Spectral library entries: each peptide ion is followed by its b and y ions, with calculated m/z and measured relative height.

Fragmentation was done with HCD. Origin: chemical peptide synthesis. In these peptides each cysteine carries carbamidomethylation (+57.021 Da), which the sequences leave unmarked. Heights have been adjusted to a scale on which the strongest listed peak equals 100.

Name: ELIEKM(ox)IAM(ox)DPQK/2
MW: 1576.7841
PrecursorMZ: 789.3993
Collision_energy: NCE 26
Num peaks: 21
147.113 8 y1
243.134 31 b2
356.218 11 b3
372.224 100 y3
485.261 11 b4
487.251 11 y4
547.273 14 y9++
611.794 22 y10++
613.356 6 b5
634.286 8 y5
668.336 28 y11++
705.324 28 y6
724.878 11 y12++
760.391 8 b6
818.408 17 y7
873.475 11 b7
965.443 28 y8
1091.547 6 b9
1093.538 17 y9
1206.574 47 b10
1222.581 14 y10

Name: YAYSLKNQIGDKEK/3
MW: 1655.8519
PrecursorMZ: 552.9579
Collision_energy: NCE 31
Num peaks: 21
147.113 48 y1
235.108 48 b2
276.155 13 y2
288.653 4 y5++
404.250 30 y3
466.246 9 y8++
484.745 9 b8++
519.277 17 y4
530.293 57 y9++
541.287 9 b9++
576.299 100 y5
586.835 96 y10++
630.351 17 y11++
689.383 26 y6
711.883 39 y12++
747.402 17 y13++
755.880 4 b13++
817.441 9 y7
931.484 39 y8
968.484 13 b8
1059.579 17 y9

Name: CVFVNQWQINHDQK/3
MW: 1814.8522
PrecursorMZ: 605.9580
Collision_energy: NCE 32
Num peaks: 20
147.113 54 y1
260.106 100 b2
264.132 7 y4++
275.171 43 y2
390.198 18 y3
407.175 46 b3
506.243 14 b4
527.257 29 y4
598.794 7 y9++
620.286 7 b5
641.300 57 y5
655.815 46 y10++
705.350 29 y11++
748.345 14 b6
754.384 57 y6
778.884 61 y12++
882.443 46 y7
1068.522 57 y8
1196.581 7 y9
1310.624 18 y10

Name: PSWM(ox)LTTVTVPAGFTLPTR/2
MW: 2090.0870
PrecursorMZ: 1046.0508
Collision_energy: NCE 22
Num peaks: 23
371.171 2 b3
373.219 15 y3
486.303 1 y4
518.207 9 b4
587.351 3 y5
631.291 15 b5
732.339 13 b6
791.441 3 y7
833.386 7 b7
932.455 23 b8
954.008 6 y17++
959.531 100 y9
1033.502 10 b9
1058.599 15 y10
1132.571 16 b10
1159.647 58 y11
1258.715 17 y12
1359.763 17 y13
1460.811 16 y14
1504.750 1 b14
1573.895 6 y15
1718.882 4 b16
1720.930 1 y16

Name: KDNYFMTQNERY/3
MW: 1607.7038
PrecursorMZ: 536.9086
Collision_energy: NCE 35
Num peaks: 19
182.081 52 y1
244.129 17 b2
291.138 1 y4++
334.656 2 b5++
338.182 28 y2
355.167 4 y5++
358.172 12 b3
405.691 6 y6++
450.700 9 b7++
467.225 29 y3
471.211 4 y7++
521.235 47 b4
581.268 100 y4
668.304 58 b5
709.326 48 y5
799.344 19 b6
810.374 51 y6
900.392 3 b7
941.415 10 y7

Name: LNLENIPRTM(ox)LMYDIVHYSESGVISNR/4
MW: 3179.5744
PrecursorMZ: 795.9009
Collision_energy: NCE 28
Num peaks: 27
175.119 14 y1
228.134 100 b2
341.218 19 b3
376.194 10 y3
470.261 10 b4
489.278 5 y4
584.304 5 b5
624.802 38 y11++
645.368 10 y6
674.336 14 y12++
697.388 10 b6
730.878 19 y13++
732.400 24 y7
788.392 10 y14++
828.739 67 y21+++
861.442 14 y8
866.433 14 y22+++
869.923 10 y15++
904.448 48 y23+++
947.462 43 y24+++
948.474 95 y9
964.814 10 b25+++
985.156 48 y25+++
1023.171 19 y26+++
1111.538 48 y10
1248.597 24 y11
1347.665 10 y12

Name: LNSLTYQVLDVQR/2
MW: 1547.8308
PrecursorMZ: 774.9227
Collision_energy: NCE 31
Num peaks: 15
175.119 12 y1
228.134 36 b2
303.178 9 y2
315.166 44 b3
402.246 34 y3
517.273 27 y4
529.298 4 b5
630.357 45 y5
729.425 42 y6
857.484 47 y7
1020.547 80 y8
1121.595 100 y9
1234.679 18 y10
1321.711 32 y11
1435.754 3 y12

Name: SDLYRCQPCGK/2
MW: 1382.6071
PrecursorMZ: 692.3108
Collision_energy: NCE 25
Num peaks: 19
147.113 7 y1
204.134 17 y2
316.150 8 b3
364.165 6 y3
461.218 62 y4
510.732 3 b8++
534.739 6 y8++
591.281 100 y9++
619.258 2 b10++
635.315 7 b5
648.795 4 y10++
749.307 5 y6
795.345 4 b6
905.408 8 y7
923.404 73 b7
1020.457 3 b8
1068.471 7 y8
1180.487 15 b9
1237.509 8 b10

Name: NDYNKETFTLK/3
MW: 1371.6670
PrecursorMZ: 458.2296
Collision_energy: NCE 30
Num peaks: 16
147.113 100 y1
181.126 3 y3++
230.077 27 b2
254.660 12 y4++
260.197 53 y2
361.245 99 y3
393.140 9 b3
433.753 20 y7++
490.774 64 y8++
508.313 80 y4
572.306 40 y9++
609.361 74 y5
629.819 36 y10++
738.403 65 y6
866.498 23 y7
980.541 11 y8

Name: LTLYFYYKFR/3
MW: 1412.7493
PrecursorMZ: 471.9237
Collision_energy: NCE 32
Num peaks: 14
175.119 14 y1
215.139 54 b2
307.176 2 y4++
322.187 13 y2
388.708 15 y5++
450.282 18 y3
462.242 39 y6++
543.774 45 y7++
600.316 22 y8++
613.346 55 y4
650.840 12 y9++
776.409 84 y5
923.477 100 y6
1086.541 52 y7